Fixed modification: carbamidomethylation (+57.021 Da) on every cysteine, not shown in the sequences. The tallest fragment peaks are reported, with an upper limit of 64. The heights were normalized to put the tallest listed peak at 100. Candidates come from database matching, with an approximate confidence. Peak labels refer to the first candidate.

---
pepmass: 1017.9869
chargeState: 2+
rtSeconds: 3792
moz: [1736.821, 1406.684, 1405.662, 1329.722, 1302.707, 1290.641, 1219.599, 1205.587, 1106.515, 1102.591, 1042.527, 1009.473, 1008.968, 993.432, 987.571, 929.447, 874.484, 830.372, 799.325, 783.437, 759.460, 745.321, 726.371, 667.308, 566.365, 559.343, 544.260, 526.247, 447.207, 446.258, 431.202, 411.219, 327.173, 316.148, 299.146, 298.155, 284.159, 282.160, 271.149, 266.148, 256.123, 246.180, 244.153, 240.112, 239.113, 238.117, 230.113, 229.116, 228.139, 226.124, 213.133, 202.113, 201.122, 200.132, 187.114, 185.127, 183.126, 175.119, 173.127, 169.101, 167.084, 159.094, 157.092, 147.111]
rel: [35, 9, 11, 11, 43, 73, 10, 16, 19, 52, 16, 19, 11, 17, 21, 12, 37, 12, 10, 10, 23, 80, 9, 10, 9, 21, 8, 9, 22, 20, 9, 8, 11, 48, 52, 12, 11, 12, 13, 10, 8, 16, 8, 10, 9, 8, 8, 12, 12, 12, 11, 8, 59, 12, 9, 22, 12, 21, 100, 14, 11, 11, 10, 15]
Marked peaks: 745.321 is b6; 1290.641 is y11; 299.146 is b2; 1736.821 is y15; 175.119 is y1; 1009.473 is precursor-NH3++; 1106.515 is y9; 993.432 is y8; 1042.527 is b9; 1205.587 is b10; 271.149 is a2; 929.447 is b8; 830.372 is y7; 1008.968 is precursor-H2O++; 1405.662 is y12; 1219.599 is y10; 799.325 is b7-NH3; 667.308 is y6
Peptide: (fo)-NRPSFDAILYYYQSGGR
Est. probability: 0.80

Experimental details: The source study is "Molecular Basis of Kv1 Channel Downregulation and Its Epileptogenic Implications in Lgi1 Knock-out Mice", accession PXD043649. The sample was prepared from Mus musculus. Sample details: extract: anti-Kv1.2 immunoprecipitate (CHAPS-solubilised). The protein sample was treated with trypsin for digestion. Tandem mass spectra were obtained on Q Exactive.